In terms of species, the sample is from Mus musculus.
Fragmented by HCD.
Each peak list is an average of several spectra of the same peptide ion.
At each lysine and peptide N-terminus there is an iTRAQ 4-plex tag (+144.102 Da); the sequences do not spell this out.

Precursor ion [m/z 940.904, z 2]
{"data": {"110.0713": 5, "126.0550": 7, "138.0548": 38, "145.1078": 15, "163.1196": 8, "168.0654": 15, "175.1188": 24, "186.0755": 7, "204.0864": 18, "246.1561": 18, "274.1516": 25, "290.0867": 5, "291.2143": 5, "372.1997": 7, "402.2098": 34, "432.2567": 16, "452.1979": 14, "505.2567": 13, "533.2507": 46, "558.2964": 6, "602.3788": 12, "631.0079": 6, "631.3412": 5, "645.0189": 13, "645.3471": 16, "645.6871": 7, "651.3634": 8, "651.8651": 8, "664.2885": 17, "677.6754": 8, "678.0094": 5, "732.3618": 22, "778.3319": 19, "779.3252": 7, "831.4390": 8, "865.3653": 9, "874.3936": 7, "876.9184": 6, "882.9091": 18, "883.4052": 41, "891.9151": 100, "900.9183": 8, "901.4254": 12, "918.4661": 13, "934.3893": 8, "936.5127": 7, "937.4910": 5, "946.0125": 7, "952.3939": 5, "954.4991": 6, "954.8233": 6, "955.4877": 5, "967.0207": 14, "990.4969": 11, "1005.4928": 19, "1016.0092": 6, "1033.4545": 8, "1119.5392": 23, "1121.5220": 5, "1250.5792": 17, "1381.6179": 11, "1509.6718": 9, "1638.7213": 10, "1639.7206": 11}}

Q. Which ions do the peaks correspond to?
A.
145.11 → tag ion
175.12 → y1
246.16 → a1
274.15 → b1
402.21 → b2
432.26 → y4
505.26 → a3
533.25 → b3
558.30 → y6-H3PO4
664.29 → b4
732.36 → y8-H3PO4
778.33 → b5
779.33 → b5 isotope
865.37 → b6
891.92 → precursor-H3PO4++
918.47 → y10-H3PO4
934.39 → b7-H2O
952.39 → b7
1005.49 → y11-H3PO4
1033.45 → b8-H2O
1119.54 → y12-H3PO4
1250.58 → y13-H3PO4
1381.62 → y14-H3PO4
1509.67 → y15-H3PO4

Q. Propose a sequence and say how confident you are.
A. EQMMNSSVSSGS[Phospho]GSLR
Estimated confidence: probable
Competing matches: EQMMNSSVSS[Phospho]GSGSLR (unlikely)
The site of the modification is ambiguous.

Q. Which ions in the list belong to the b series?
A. b1, b2, b3, b4, b5, b6 and b7.